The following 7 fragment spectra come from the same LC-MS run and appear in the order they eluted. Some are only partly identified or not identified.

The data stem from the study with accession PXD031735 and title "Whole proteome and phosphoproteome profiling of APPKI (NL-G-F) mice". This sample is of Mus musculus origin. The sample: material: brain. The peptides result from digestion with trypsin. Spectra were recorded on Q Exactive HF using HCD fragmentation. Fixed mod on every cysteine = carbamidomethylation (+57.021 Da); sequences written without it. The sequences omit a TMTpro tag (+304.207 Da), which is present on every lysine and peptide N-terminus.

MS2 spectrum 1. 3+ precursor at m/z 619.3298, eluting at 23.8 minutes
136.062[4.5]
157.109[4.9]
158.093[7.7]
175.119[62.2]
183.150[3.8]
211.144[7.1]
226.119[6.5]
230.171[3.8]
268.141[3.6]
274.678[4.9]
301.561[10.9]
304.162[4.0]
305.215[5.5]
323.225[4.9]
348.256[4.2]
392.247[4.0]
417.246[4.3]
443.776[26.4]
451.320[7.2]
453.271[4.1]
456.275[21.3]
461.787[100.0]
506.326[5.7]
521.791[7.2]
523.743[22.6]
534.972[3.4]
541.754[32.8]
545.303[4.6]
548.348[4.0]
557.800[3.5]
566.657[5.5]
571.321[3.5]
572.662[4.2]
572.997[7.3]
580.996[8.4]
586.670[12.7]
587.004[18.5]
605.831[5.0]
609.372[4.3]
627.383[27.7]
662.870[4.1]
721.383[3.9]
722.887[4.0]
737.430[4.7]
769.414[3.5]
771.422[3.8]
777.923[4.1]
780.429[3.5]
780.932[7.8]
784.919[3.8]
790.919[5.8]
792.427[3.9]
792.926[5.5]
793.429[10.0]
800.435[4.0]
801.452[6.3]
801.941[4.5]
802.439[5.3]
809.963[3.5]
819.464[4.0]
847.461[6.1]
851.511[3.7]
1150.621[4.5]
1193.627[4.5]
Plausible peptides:
1. SRS(+79.97)TEQRPLLER (confidence 95%)
2. SRST(+79.97)EQRPLLER (confidence 5%)
Same sequence; the site is what is uncertain.
Mods: phosphorylation on S3
Chemical formula: C68[13C]7H132N23[15N]2O27P
Share of listed intensity explained: 34%
Species: Mus musculus
Order not fixed by the main ion series: T4-E5, Q6-R7, P8-L9
Assigned peaks (first sequence):
136.062[4.5] [unknown]
157.109[4.9] [y1-H2O]
158.093[7.7] [y1-NH3]
175.119[62.2] [y1]
183.150[3.8] [unknown]
211.144[7.1] [unknown]
226.119[6.5] [unknown]
230.171[3.8] [unknown]
268.141[3.6] [unknown]
274.678[4.9] [b2^2+]
301.561[10.9] [unknown]
304.162[4.0] [y2]
305.215[5.5] [tag ion]
323.225[4.9] [unknown]
348.256[4.2] [unknown]
392.247[4.0] [b1]
417.246[4.3] [y3]
443.776[26.4] [unknown]
451.320[7.2] [unknown]
453.271[4.1] [internal PLLE]
456.275[21.3] [y7^2+]
461.787[100.0] [unknown]
506.326[5.7] [unknown]
521.791[7.2] [unknown]
523.743[22.6] [unknown]
534.972[3.4] [unknown]
541.754[32.8] [unknown]
545.303[4.6] [unknown]
548.348[4.0] [b2]
557.800[3.5] [unknown]
566.657[5.5] [unknown]
571.321[3.5] [y9^2+]
572.662[4.2] [unknown]
572.997[7.3] [unknown]
580.996[8.4] [unknown]
586.670[12.7] [precursor-H3PO4^3+]
587.004[18.5] [precursor-H3PO4^3+ iso1]
605.831[5.0] [y10-H3PO4^2+]
609.372[4.3] [y5-H2O]
627.383[27.7] [y5]
662.870[4.1] [unknown]
721.383[3.9] [unknown]
722.887[4.0] [unknown]
737.430[4.7] [unknown]
769.414[3.5] [unknown]
771.422[3.8] [unknown]
777.923[4.1] [unknown]
780.429[3.5] [unknown]
780.932[7.8] [unknown]
784.919[3.8] [unknown]
790.919[5.8] [unknown]
792.427[3.9] [unknown]
792.926[5.5] [unknown]
793.429[10.0] [unknown]
800.435[4.0] [unknown]
801.452[6.3] [unknown]
801.941[4.5] [unknown]
802.439[5.3] [unknown]
809.963[3.5] [unknown]
819.464[4.0] [unknown]
847.461[6.1] [b5-H3PO4]
851.511[3.7] [unknown]
1150.621[4.5] [unknown]
1193.627[4.5] [unknown]

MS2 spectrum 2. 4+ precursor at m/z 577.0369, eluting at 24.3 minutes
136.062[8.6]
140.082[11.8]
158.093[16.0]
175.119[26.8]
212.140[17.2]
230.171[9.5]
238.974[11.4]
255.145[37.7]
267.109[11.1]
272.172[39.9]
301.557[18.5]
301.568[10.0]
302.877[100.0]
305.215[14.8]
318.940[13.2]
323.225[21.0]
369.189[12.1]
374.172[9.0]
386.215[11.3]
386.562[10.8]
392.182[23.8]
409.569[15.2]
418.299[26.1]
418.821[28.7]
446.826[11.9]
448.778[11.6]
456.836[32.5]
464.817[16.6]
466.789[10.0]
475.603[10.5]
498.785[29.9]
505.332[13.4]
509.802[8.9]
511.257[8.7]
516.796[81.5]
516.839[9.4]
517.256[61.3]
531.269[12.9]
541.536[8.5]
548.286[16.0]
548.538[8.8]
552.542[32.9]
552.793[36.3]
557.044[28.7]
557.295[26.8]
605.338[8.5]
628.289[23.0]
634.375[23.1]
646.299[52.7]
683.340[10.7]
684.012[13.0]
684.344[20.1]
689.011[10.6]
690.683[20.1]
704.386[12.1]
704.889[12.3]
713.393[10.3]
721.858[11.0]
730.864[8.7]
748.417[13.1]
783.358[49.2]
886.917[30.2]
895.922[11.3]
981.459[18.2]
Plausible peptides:
1. ISENPRRS(+79.97)PTHEMNPR (confidence 98%)
Mods: phosphorylation on S8
Chemical formula: C86[13C]7H155N30[15N]2O32PS
Share of listed intensity explained: 40%
Species: Mus musculus
Order not fixed by the main ion series: P5-R7, P9-T10
Assigned peaks:
136.062[8.6] [unknown]
140.082[11.8] [unknown]
158.093[16.0] [y1-NH3]
175.119[26.8] [y1]
212.140[17.2] [unknown]
230.171[9.5] [unknown]
238.974[11.4] [unknown]
255.145[37.7] [y2-NH3]
267.109[11.1] [unknown]
272.172[39.9] [y2]
301.557[18.5] [unknown]
301.568[10.0] [unknown]
302.877[100.0] [unknown]
305.215[14.8] [tag ion]
318.940[13.2] [unknown]
323.225[21.0] [unknown]
369.189[12.1] [y3-NH3]
374.172[9.0] [unknown]
386.215[11.3] [y3]
386.562[10.8] [b7^3+]
392.182[23.8] [y6^2+]
409.569[15.2] [unknown]
418.299[26.1] [b1]
418.821[28.7] [unknown]
446.826[11.9] [unknown]
448.778[11.6] [unknown]
456.836[32.5] [unknown]
464.817[16.6] [unknown]
466.789[10.0] [unknown]
475.603[10.5] [unknown]
498.785[29.9] [unknown]
505.332[13.4] [b2]
509.802[8.9] [unknown]
511.257[8.7] [unknown]
516.796[81.5] [unknown]
516.839[9.4] [unknown]
517.256[61.3] [y4]
531.269[12.9] [unknown]
541.536[8.5] [unknown]
548.286[16.0] [unknown]
548.538[8.8] [unknown]
552.542[32.9] [precursor-H3PO4^4+]
552.793[36.3] [precursor-H3PO4^4+ iso1]
557.044[28.7] [unknown]
557.295[26.8] [unknown]
605.338[8.5] [unknown]
628.289[23.0] [y5-H2O]
634.375[23.1] [b3]
646.299[52.7] [y5]
683.340[10.7] [unknown]
684.012[13.0] [unknown]
684.344[20.1] [unknown]
689.011[10.6] [unknown]
690.683[20.1] [unknown]
704.386[12.1] [unknown]
704.889[12.3] [unknown]
713.393[10.3] [unknown]
721.858[11.0] [unknown]
730.864[8.7] [unknown]
748.417[13.1] [b4]
783.358[49.2] [y6]
886.917[30.2] [unknown]
895.922[11.3] [unknown]
981.459[18.2] [y8]

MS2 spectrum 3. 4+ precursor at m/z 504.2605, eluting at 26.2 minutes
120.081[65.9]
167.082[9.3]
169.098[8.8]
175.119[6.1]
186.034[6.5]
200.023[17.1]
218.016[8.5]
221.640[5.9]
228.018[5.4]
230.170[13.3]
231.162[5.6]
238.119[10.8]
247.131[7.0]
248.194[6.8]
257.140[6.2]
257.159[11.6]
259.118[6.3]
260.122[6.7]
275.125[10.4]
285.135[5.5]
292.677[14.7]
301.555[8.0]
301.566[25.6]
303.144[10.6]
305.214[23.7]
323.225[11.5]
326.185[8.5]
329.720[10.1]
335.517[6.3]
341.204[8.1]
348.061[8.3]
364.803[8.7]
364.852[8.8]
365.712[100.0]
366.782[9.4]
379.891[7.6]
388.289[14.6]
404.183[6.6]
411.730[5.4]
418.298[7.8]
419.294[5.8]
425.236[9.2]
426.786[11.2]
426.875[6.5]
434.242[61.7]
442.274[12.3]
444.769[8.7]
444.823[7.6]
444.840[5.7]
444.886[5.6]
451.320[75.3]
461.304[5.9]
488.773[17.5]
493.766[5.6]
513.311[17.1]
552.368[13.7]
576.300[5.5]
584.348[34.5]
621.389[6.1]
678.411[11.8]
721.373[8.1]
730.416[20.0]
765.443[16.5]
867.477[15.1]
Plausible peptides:
1. RGPDHHFSGS(+79.97)TK (confidence 80%)
2. RGPDHHFS(+79.97)GSTK (confidence 15%)
Same sequence; the site is what is uncertain.
Species: Mus musculus
Assigned peaks (first sequence):
120.081[65.9] [imm(F)]
167.082[9.3] [unknown]
169.098[8.8] [unknown]
175.119[6.1] [unknown]
186.034[6.5] [unknown]
200.023[17.1] [unknown]
218.016[8.5] [unknown]
221.640[5.9] [unknown]
228.018[5.4] [unknown]
230.170[13.3] [unknown]
231.162[5.6] [b1^2+]
238.119[10.8] [unknown]
247.131[7.0] [internal HH-CO]
248.194[6.8] [unknown]
257.140[6.2] [internal HF-CO]
257.159[11.6] [unknown]
259.118[6.3] [unknown]
260.122[6.7] [unknown]
275.125[10.4] [internal HH]
285.135[5.5] [internal HF]
292.677[14.7] [unknown]
301.555[8.0] [unknown]
301.566[25.6] [unknown]
303.144[10.6] [unknown]
305.214[23.7] [tag ion]
323.225[11.5] [unknown]
326.185[8.5] [unknown]
329.720[10.1] [unknown]
335.517[6.3] [b6^3+]
341.204[8.1] [unknown]
348.061[8.3] [unknown]
364.803[8.7] [unknown]
364.852[8.8] [unknown]
365.712[100.0] [b4^2+]
366.782[9.4] [unknown]
379.891[7.6] [unknown]
388.289[14.6] [unknown]
404.183[6.6] [unknown]
411.730[5.4] [unknown]
418.298[7.8] [unknown]
419.294[5.8] [unknown]
425.236[9.2] [b5-H2O^2+]
426.786[11.2] [unknown]
426.875[6.5] [unknown]
434.242[61.7] [b5^2+]
442.274[12.3] [unknown]
444.769[8.7] [unknown]
444.823[7.6] [unknown]
444.840[5.7] [unknown]
444.886[5.6] [unknown]
451.320[75.3] [y1]
461.304[5.9] [unknown]
488.773[17.5] [unknown]
493.766[5.6] [b6-H2O^2+]
513.311[17.1] [unknown]
552.368[13.7] [y2]
576.300[5.5] [b7^2+]
584.348[34.5] [unknown]
621.389[6.1] [y3-H3PO4]
678.411[11.8] [y4-H3PO4]
721.373[8.1] [unknown]
730.416[20.0] [b4]
765.443[16.5] [y5-H3PO4]
867.477[15.1] [b5]

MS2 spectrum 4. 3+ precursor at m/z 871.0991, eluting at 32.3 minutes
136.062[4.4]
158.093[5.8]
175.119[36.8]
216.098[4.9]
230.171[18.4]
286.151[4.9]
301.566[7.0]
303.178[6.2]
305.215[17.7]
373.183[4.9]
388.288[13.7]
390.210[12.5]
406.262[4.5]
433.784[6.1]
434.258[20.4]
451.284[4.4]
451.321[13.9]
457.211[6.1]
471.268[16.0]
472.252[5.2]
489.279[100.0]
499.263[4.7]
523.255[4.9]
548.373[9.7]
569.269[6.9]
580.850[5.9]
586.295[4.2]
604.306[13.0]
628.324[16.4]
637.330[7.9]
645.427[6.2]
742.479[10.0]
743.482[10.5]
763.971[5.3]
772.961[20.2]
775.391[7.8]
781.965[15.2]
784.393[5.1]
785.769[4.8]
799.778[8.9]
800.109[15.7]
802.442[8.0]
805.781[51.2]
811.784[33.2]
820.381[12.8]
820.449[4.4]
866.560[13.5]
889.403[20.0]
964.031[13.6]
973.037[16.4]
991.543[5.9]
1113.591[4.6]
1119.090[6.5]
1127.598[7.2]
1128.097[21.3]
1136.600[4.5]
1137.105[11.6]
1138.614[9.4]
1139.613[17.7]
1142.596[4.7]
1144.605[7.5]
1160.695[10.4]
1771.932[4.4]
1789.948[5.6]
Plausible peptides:
1. EKPAGS(+79.97)PIRS(+79.97)SEDVSQR (confidence 90%)
2. EKPAGS(+79.97)PIRSS(+79.97)EDVSQR (confidence 5%)
Same sequence; the site is what is uncertain.
Mods: phosphorylation on S6 and phosphorylation on S10
Chemical formula: C91[13C]14H179N27[15N]4O41P2
Share of listed intensity explained: 45%
Species: Mus musculus
Order not fixed by the main ion series: P3-S10, S11-E12
Assigned peaks (first sequence):
136.062[4.4] [unknown]
158.093[5.8] [y1-NH3]
175.119[36.8] [y1]
216.098[4.9] [internal SQ]
230.171[18.4] [unknown]
286.151[4.9] [y2-NH3]
301.566[7.0] [unknown]
303.178[6.2] [y2]
305.215[17.7] [tag ion]
373.183[4.9] [y3-NH3]
388.288[13.7] [unknown]
390.210[12.5] [y3]
406.262[4.5] [a1]
433.784[6.1] [b2^2+]
434.258[20.4] [b1]
451.284[4.4] [unknown]
451.321[13.9] [unknown]
457.211[6.1] [unknown]
471.268[16.0] [y4-H2O]
472.252[5.2] [y4-NH3]
489.279[100.0] [y4]
499.263[4.7] [unknown]
523.255[4.9] [y9-H3PO4^2+]
548.373[9.7] [unknown]
569.269[6.9] [unknown]
580.850[5.9] [b6-H3PO4^2+]
586.295[4.2] [y5-H2O]
604.306[13.0] [y5]
628.324[16.4] [y11-H3PO4^2+]
637.330[7.9] [unknown]
645.427[6.2] [unknown]
742.479[10.0] [unknown]
743.482[10.5] [unknown]
763.971[5.3] [b9-H3PO4^2+]
772.961[20.2] [unknown]
775.391[7.8] [unknown]
781.965[15.2] [unknown]
784.393[5.1] [unknown]
785.769[4.8] [unknown]
799.778[8.9] [unknown]
800.109[15.7] [unknown]
802.442[8.0] [unknown]
805.781[51.2] [unknown]
811.784[33.2] [unknown]
820.381[12.8] [y7]
820.449[4.4] [unknown]
866.560[13.5] [b2]
889.403[20.0] [y8-H3PO4]
964.031[13.6] [unknown]
973.037[16.4] [unknown]
991.543[5.9] [unknown]
1113.591[4.6] [unknown]
1119.090[6.5] [unknown]
1127.598[7.2] [unknown]
1128.097[21.3] [unknown]
1136.600[4.5] [unknown]
1137.105[11.6] [unknown]
1138.614[9.4] [unknown]
1139.613[17.7] [unknown]
1142.596[4.7] [unknown]
1144.605[7.5] [unknown]
1160.695[10.4] [b6-H3PO4]
1771.932[4.4] [unknown]
1789.948[5.6] [unknown]

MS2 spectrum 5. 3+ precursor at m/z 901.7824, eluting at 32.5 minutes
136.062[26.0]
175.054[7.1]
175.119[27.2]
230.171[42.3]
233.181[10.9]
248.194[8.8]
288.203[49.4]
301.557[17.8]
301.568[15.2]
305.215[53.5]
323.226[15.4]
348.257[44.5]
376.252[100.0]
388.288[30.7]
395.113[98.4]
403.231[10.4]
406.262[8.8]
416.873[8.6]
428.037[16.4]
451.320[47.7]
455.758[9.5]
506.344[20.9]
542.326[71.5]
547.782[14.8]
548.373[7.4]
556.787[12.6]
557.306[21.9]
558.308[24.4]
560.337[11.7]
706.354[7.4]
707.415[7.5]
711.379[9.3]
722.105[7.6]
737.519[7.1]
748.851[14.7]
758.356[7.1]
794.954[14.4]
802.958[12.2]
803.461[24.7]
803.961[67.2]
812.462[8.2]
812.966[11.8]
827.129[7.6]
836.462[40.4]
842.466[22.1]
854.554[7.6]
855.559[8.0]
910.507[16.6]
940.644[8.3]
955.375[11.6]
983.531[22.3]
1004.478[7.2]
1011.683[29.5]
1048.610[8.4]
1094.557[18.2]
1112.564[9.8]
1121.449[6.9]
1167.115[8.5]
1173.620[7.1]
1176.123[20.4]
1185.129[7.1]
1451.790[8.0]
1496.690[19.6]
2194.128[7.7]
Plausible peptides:
1. APS(+79.97)PRDSDAES(+79.97)DAGKK (confidence 85%)
Mods: phosphorylation on S3 and phosphorylation on S11
Chemical formula: C89[13C]21H184N24[15N]6O43P2
Share of listed intensity explained: 33%
Species: Mus musculus
Order not fixed by the main ion series: P2-D12, G14-K15
Assigned peaks:
136.062[26.0] [unknown]
175.054[7.1] [unknown]
175.119[27.2] [unknown]
230.171[42.3] [unknown]
233.181[10.9] [unknown]
248.194[8.8] [unknown]
288.203[49.4] [unknown]
301.557[17.8] [unknown]
301.568[15.2] [unknown]
305.215[53.5] [tag ion]
323.226[15.4] [unknown]
348.257[44.5] [a1]
376.252[100.0] [b1]
388.288[30.7] [unknown]
395.113[98.4] [unknown]
403.231[10.4] [unknown]
406.262[8.8] [unknown]
416.873[8.6] [unknown]
428.037[16.4] [unknown]
451.320[47.7] [y1]
455.758[9.5] [b6-H3PO4^2+]
506.344[20.9] [y4^2+]
542.326[71.5] [b3-H3PO4]
547.782[14.8] [unknown]
548.373[7.4] [unknown]
556.787[12.6] [b8-H3PO4^2+]
557.306[21.9] [unknown]
558.308[24.4] [unknown]
560.337[11.7] [unknown]
706.354[7.4] [unknown]
707.415[7.5] [unknown]
711.379[9.3] [unknown]
722.105[7.6] [unknown]
737.519[7.1] [unknown]
748.851[14.7] [unknown]
758.356[7.1] [unknown]
794.954[14.4] [unknown]
802.958[12.2] [unknown]
803.461[24.7] [unknown]
803.961[67.2] [unknown]
812.462[8.2] [unknown]
812.966[11.8] [unknown]
827.129[7.6] [unknown]
836.462[40.4] [unknown]
842.466[22.1] [unknown]
854.554[7.6] [unknown]
855.559[8.0] [unknown]
910.507[16.6] [b6-H3PO4]
940.644[8.3] [y3]
955.375[11.6] [unknown]
983.531[22.3] [y13-H3PO4^2+]
1004.478[7.2] [unknown]
1011.683[29.5] [y4]
1048.610[8.4] [unknown]
1094.557[18.2] [unknown]
1112.564[9.8] [b8-H3PO4]
1121.449[6.9] [unknown]
1167.115[8.5] [unknown]
1173.620[7.1] [unknown]
1176.123[20.4] [unknown]
1185.129[7.1] [unknown]
1451.790[8.0] [unknown]
1496.690[19.6] [unknown]
2194.128[7.7] [unknown]

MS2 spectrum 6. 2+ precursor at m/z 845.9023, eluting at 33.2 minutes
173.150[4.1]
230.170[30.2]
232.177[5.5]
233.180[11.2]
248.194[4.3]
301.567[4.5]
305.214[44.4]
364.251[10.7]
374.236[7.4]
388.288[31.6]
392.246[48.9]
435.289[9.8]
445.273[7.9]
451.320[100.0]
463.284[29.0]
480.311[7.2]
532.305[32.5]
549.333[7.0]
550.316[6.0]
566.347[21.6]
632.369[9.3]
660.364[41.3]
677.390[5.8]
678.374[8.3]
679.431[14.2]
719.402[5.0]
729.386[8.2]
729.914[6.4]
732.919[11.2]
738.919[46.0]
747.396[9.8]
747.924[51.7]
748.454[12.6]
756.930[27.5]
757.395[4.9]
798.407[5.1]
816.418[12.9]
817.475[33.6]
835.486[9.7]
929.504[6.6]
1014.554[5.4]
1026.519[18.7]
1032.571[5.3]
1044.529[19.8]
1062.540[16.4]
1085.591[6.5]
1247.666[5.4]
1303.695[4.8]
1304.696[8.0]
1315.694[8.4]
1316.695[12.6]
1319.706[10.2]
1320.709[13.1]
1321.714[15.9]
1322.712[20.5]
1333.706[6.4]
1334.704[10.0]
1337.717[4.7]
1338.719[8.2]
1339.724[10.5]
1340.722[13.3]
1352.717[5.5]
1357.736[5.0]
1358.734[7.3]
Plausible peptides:
1. SASQS(+79.97)S(+79.97)LDK (confidence 85%)
2. SAS(+79.97)QSS(+79.97)LDK (confidence 15%)
Same sequence; the site is what is uncertain.
Mods: phosphorylation on S5 and phosphorylation on S6
Chemical formula: C52[13C]14H115N13[15N]4O29P2
Share of listed intensity explained: 40%
Species: Mus musculus
Order not fixed by the main ion series: none
Assigned peaks (first sequence):
173.150[4.1] [unknown]
230.170[30.2] [unknown]
232.177[5.5] [unknown]
233.180[11.2] [unknown]
248.194[4.3] [unknown]
301.567[4.5] [unknown]
305.214[44.4] [tag ion]
364.251[10.7] [a1]
374.236[7.4] [unknown]
388.288[31.6] [unknown]
392.246[48.9] [b1]
435.289[9.8] [a2]
445.273[7.9] [b2-H2O]
451.320[100.0] [y1]
463.284[29.0] [b2]
480.311[7.2] [unknown]
532.305[32.5] [b3-H2O]
549.333[7.0] [unknown]
550.316[6.0] [b3]
566.347[21.6] [y2]
632.369[9.3] [unknown]
660.364[41.3] [b4-H2O]
677.390[5.8] [unknown]
678.374[8.3] [b4]
679.431[14.2] [y3]
719.402[5.0] [unknown]
729.386[8.2] [unknown]
729.914[6.4] [unknown]
732.919[11.2] [unknown]
738.919[46.0] [unknown]
747.396[9.8] [b5-H3PO4]
747.924[51.7] [unknown]
748.454[12.6] [y4-H3PO4]
756.930[27.5] [unknown]
757.395[4.9] [unknown]
798.407[5.1] [unknown]
816.418[12.9] [unknown]
817.475[33.6] [unknown]
835.486[9.7] [unknown]
929.504[6.6] [unknown]
1014.554[5.4] [unknown]
1026.519[18.7] [unknown]
1032.571[5.3] [unknown]
1044.529[19.8] [unknown]
1062.540[16.4] [unknown]
1085.591[6.5] [unknown]
1247.666[5.4] [unknown]
1303.695[4.8] [unknown]
1304.696[8.0] [unknown]
1315.694[8.4] [unknown]
1316.695[12.6] [unknown]
1319.706[10.2] [unknown]
1320.709[13.1] [unknown]
1321.714[15.9] [unknown]
1322.712[20.5] [unknown]
1333.706[6.4] [unknown]
1334.704[10.0] [unknown]
1337.717[4.7] [unknown]
1338.719[8.2] [unknown]
1339.724[10.5] [unknown]
1340.722[13.3] [unknown]
1352.717[5.5] [unknown]
1357.736[5.0] [unknown]
1358.734[7.3] [unknown]

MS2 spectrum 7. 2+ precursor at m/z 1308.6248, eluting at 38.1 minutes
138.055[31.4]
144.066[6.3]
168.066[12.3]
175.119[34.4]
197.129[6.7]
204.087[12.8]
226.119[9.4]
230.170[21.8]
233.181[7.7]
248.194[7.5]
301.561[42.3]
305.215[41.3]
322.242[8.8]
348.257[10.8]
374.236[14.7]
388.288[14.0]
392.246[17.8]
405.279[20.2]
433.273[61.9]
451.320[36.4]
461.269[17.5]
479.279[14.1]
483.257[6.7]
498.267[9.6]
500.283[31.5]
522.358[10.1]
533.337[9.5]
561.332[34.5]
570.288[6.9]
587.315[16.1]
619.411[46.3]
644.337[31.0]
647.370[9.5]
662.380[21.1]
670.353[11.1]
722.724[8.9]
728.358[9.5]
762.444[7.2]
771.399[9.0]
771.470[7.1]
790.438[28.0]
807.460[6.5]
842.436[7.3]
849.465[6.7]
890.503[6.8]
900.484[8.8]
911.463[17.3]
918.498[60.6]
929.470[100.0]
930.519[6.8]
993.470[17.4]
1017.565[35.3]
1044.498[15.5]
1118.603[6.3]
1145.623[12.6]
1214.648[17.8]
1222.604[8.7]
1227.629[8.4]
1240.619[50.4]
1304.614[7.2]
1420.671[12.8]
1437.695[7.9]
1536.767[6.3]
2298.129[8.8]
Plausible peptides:
1. QQTQQVQS(+79.97)PVDSATM(+15.99)SPVER (confidence 99%)
Mods: phosphorylation on S8 and oxidation on M15
Chemical formula: C98[13C]7H176N29[15N]2O42PS
Share of listed intensity explained: 57%
Species: Mus musculus
Order not fixed by the main ion series: P9-D11, S12-M15, P17-E19
Assigned peaks:
138.055[31.4] [unknown]
144.066[6.3] [unknown]
168.066[12.3] [unknown]
175.119[34.4] [y1]
197.129[6.7] [unknown]
204.087[12.8] [unknown]
226.119[9.4] [unknown]
230.170[21.8] [unknown]
233.181[7.7] [unknown]
248.194[7.5] [unknown]
301.561[42.3] [unknown]
305.215[41.3] [tag ion]
322.242[8.8] [unknown]
348.257[10.8] [unknown]
374.236[14.7] [unknown]
388.288[14.0] [unknown]
392.246[17.8] [unknown]
405.279[20.2] [a1]
433.273[61.9] [b1]
451.320[36.4] [unknown]
461.269[17.5] [unknown]
479.279[14.1] [unknown]
483.257[6.7] [y4-NH3]
498.267[9.6] [unknown]
500.283[31.5] [y4]
522.358[10.1] [unknown]
533.337[9.5] [a2]
561.332[34.5] [b2]
570.288[6.9] [y5-NH3]
587.315[16.1] [y5]
619.411[46.3] [unknown]
644.337[31.0] [unknown]
647.370[9.5] [unknown]
662.380[21.1] [b3]
670.353[11.1] [y6-CH4SO]
722.724[8.9] [unknown]
728.358[9.5] [unknown]
762.444[7.2] [a4]
771.399[9.0] [y7-CH4SO]
771.470[7.1] [unknown]
790.438[28.0] [b4]
807.460[6.5] [unknown]
842.436[7.3] [y8-CH4SO]
849.465[6.7] [unknown]
890.503[6.8] [a5]
900.484[8.8] [b5-H2O]
911.463[17.3] [unknown]
918.498[60.6] [b5]
929.470[100.0] [y9-CH4SO]
930.519[6.8] [unknown]
993.470[17.4] [y9]
1017.565[35.3] [b6]
1044.498[15.5] [y10-CH4SO]
1118.603[6.3] [unknown]
1145.623[12.6] [b7]
1214.648[17.8] [b8-H3PO4]
1222.604[8.7] [unknown]
1227.629[8.4] [unknown]
1240.619[50.4] [y12-CH4SO]
1304.614[7.2] [y12]
1420.671[12.8] [unknown]
1437.695[7.9] [unknown]
1536.767[6.3] [unknown]
2298.129[8.8] [unknown]